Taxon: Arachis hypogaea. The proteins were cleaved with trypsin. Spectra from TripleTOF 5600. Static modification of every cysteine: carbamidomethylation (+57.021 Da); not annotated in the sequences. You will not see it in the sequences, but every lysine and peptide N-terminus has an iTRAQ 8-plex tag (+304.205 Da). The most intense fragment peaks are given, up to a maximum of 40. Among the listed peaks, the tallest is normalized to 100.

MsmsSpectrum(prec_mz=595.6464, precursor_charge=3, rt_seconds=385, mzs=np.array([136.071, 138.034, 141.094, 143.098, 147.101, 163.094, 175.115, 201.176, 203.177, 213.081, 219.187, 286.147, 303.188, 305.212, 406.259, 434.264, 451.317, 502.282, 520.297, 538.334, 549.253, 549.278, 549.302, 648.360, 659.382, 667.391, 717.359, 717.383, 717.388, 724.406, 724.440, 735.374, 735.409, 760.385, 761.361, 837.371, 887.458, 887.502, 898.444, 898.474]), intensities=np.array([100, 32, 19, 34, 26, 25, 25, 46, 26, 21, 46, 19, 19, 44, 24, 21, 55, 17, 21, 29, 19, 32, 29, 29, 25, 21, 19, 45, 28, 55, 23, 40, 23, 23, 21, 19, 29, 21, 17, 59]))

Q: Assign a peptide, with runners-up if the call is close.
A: TNQSYYGESK
ID confidence: high, 99%

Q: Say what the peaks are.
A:
451.317,y1
667.391,y3
724.406,y4
406.259,b1
520.297,b2
648.360,b3
717.383,b4-H2O
305.212,tag ion

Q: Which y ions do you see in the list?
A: y1, y3 and y4.